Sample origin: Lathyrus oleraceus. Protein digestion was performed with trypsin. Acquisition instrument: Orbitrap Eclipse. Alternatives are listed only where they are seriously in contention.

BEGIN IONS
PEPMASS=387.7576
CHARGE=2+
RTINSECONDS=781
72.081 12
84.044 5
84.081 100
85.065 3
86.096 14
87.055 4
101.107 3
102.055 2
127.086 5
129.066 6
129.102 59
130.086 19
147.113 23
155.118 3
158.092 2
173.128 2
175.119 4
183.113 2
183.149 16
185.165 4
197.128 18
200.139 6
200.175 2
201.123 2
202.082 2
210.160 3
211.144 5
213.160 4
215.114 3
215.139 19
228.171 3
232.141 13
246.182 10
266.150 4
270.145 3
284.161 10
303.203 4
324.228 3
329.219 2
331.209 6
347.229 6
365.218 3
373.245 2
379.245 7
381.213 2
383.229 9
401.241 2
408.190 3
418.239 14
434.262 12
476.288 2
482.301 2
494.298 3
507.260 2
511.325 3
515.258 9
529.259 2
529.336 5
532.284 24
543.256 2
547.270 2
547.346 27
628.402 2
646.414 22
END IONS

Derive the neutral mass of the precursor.
773.501 Da, i.e. (m/z − 1.00728) × 2.

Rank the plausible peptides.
{"KVLSTVK": 0.99}

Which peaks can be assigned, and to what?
{"72.081": "V immonium", "84.081": "K-NH3 immonium", "86.096": "L/I immonium", "101.107": "a1", "129.102": "y1-H2O", "130.086": "y1-NH3", "147.113": "y1", "200.175": "a2", "210.160": "b2-H2O", "211.144": "b2-NH3", "228.171": "b2", "246.182": "y2", "324.228": "b3-NH3", "329.219": "y3-H2O", "347.229": "y3", "379.245": "precursor-NH3++", "401.241": "int VLST", "434.262": "y4", "511.325": "b5-H2O", "529.336": "b5", "547.346": "y5", "628.402": "b6", "646.414": "y6"}